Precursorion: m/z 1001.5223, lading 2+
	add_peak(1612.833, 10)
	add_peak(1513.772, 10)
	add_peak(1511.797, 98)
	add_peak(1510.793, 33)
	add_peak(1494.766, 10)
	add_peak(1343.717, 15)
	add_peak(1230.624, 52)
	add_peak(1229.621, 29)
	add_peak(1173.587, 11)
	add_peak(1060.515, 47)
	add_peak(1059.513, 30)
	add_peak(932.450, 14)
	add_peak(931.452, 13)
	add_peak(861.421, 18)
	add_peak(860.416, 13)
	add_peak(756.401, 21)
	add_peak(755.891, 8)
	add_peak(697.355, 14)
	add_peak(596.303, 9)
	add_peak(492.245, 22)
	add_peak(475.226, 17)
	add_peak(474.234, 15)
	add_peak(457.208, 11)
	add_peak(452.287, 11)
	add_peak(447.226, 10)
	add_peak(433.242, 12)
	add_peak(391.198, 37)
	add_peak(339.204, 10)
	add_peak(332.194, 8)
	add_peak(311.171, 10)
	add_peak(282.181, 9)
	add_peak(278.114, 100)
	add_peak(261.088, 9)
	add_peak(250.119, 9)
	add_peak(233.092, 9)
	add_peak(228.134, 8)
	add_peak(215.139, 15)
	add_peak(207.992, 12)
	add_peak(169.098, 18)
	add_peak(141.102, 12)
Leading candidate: YNLTPALGLGAAYTYTNAK
Est. probability: 99%
Formula: C92H140N22O28 | Monoisotopic mass: 2001.0207 Da | Matched intensity: 57% | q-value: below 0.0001 | Measured neutral mass: 2001.030 Da | Order not fixed by the main ion series: Y1-N2, P5-L7, G8-L9, G10-A11, N17-K19
Peak labels: internal-PA-CO at 141.102, internal-PA at 169.098, internal-LT at 215.139, internal-NL at 228.134, a2 at 250.119, b2-NH3 at 261.088, b2 at 278.114, internal-PAL at 282.181, y3 at 332.194, internal-PALG at 339.204, b3 at 391.198, y4 at 433.242, internal-PALGL at 452.287, b4-H2O at 474.234, b4 at 492.245, y5 at 596.303, y6 at 697.355, b7-NH3 at 756.401, y7 at 860.416, y8 at 931.452, y8 isotope at 932.450, y10 at 1059.513, y12 at 1229.621, y15 at 1510.793

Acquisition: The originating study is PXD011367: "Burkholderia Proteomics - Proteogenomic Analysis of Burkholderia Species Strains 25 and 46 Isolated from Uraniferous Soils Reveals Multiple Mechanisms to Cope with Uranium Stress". Taxon: Burkholderia sp. H5.7(2011). Experimental condition: strain: SRS-46; genome: SAMN08567954; material: cells; treatment: untreated (no uranium); dose: 0 µM uranium; time: 1 day; medium: 4 M medium with 0.04% yeast extract. Proteolysis was carried out with trypsin. Source instrument: Q Exactive.